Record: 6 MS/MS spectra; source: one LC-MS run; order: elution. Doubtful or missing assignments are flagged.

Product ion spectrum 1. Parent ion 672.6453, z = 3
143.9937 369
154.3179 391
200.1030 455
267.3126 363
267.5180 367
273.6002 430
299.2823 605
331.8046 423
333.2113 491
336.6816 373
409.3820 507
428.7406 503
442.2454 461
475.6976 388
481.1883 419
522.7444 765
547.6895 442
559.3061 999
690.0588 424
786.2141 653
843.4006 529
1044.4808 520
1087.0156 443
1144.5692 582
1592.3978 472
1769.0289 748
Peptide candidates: {"KSEC(+57.02)LPQEPASDDPESVK": 0.60, "another sequence or form": 0.40}
Peak labels: 333.2113 (y3) | 559.3061 (y5) | 1044.4808 (y10) | 522.7444 (y10²⁺) | 843.4006 (b7)

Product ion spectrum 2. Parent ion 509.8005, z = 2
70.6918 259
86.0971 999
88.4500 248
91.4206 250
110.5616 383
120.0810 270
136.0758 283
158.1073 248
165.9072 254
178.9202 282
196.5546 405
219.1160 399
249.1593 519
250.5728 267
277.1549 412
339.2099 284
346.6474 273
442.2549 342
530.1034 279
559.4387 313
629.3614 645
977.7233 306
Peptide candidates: {"LYIPGGGITK": 0.60, "another sequence or form": 0.40}
Peak labels: 629.3614 (y7) | 277.1549 (b2) | 249.1593 (a2) | 86.0971 (imm. L/I) | 136.0758 (imm. Y)

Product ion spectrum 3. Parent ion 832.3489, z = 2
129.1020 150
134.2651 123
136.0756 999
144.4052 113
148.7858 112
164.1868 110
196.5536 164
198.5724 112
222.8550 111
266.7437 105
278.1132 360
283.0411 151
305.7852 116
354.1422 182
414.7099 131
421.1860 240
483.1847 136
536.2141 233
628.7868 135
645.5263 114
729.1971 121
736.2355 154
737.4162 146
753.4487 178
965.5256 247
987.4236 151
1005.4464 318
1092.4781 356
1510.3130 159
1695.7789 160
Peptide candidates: {"GGYYMSPC(+57.02)VLDNC(+57.02)K": 0.90}
Modified residues: carbamidomethylation on C8 and carbamidomethylation on C13 | Monoisotopic mass: 1662.6840 Da | Matched intensity: 45% | Bonds covered: 5 of 13 | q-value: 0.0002 | Protein: Aldehyde dehydrogenase 9 family, member A1a, tandem duplicate 1 (ALDH9A1, A0A671UY79) | Residues whose order the peaks leave open: G1-Y3, Y4-M5, P7-L10, N12-K14
Peak labels: 421.1860 (y3) | 536.2141 (y4) | 1005.4464 (y8) | 1092.4781 (y9) | 278.1132 (b3) | 129.1020 (y1-H2O) | 136.0756 (imm. Y)

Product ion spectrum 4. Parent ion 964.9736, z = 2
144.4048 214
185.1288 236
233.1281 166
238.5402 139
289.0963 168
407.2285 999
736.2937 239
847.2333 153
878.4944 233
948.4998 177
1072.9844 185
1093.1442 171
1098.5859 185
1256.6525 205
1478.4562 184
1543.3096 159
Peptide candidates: {"LAAEC(+57.02)QSAGYSGTLIPYK": 0.90}
Modified residues: carbamidomethylation on C5 | Monoisotopic mass: 1927.9350 Da | Matched intensity: 53% | Bonds covered: 5 of 17 | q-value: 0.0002 | Protein: Dehydrogenase/reductase SDR family member 11 (DHRS11, A0A671YFM2) | Residues whose order the peaks leave open: L1-A2, A3-Q6, S7-A8, G9-Y10, S11-I15, P16-K18
Peak labels: 407.2285 (y3) | 878.4944 (y8) | 1098.5859 (y10) | 1256.6525 (y12) | 185.1288 (b2) | 289.0963 (int(C(+57.02)Q))

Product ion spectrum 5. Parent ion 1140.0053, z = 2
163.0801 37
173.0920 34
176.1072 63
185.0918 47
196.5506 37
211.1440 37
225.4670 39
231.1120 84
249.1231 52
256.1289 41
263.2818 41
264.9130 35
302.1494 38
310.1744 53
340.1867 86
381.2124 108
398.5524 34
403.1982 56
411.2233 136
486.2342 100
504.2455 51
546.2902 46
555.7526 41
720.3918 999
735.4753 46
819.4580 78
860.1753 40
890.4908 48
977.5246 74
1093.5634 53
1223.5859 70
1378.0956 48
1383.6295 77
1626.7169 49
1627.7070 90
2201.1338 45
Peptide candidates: {"FTATTMDQC(+57.02)MDSAVPLEAYK": 0.99}
Modified residues: carbamidomethylation on C9 | Monoisotopic mass: 2277.9956 Da | Matched intensity: 74% | Bonds covered: 10 of 19 | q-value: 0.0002 | Residues whose order the peaks leave open: F1-T2, A3-M6, D7-Q8, M10-D11, P15-E17, Y19-K20
Peak labels: 310.1744 (y2) | 381.2124 (y3) | 720.3918 (y6) | 819.4580 (y7) | 890.4908 (y8) | 977.5246 (y9) | 1223.5859 (y11) | 1383.6295 (y12) | 1626.7169 (y14) | 249.1231 (b2) | 231.1120 (b2-H2O) | 302.1494 (b3-H2O) | 403.1982 (b4-H2O) | 504.2455 (b5-H2O) | 173.0920 (int(TA)) | 211.1440 (int(PL)) | 340.1867 (int(PLE)) | 411.2233 (int(PLEA)) | 1627.7070 (y14 isotope)

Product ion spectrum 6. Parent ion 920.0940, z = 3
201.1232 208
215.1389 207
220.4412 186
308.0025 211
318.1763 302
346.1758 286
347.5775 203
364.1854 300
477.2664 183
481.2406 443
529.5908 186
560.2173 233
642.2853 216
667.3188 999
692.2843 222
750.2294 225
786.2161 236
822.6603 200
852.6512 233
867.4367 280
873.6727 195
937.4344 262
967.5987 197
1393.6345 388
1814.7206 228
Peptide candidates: {"LSYITLDTDDIDPEGNETVWYNGK": 0.90}
Modified residues: none | Monoisotopic mass: 2757.2657 Da | Matched intensity: 53% | Bonds covered: 8 of 23 | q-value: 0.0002 | Protein: Dimethylglycine dehydrogenase, mitochondrial (DMGDH, A0A671VKX2) | Residues whose order the peaks leave open: L1-S2, T5-D12, P13-E17, T18-V19, N22-K24
Peak labels: 318.1763 (y3) | 481.2406 (y4) | 667.3188 (y5) | 867.4367 (y7) | 1393.6345 (y12) | 201.1232 (b2) | 364.1854 (b3) | 477.2664 (b4) | 346.1758 (b3-H2O) | 215.1389 (int(IT))

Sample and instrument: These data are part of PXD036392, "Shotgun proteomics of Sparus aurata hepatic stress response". This sample is of Sparus aurata origin. Recorded for this sample: material: liver; trial: net handling; time: 45 days. Enzyme used for proteolysis: trypsin. Instrument: Q Exactive.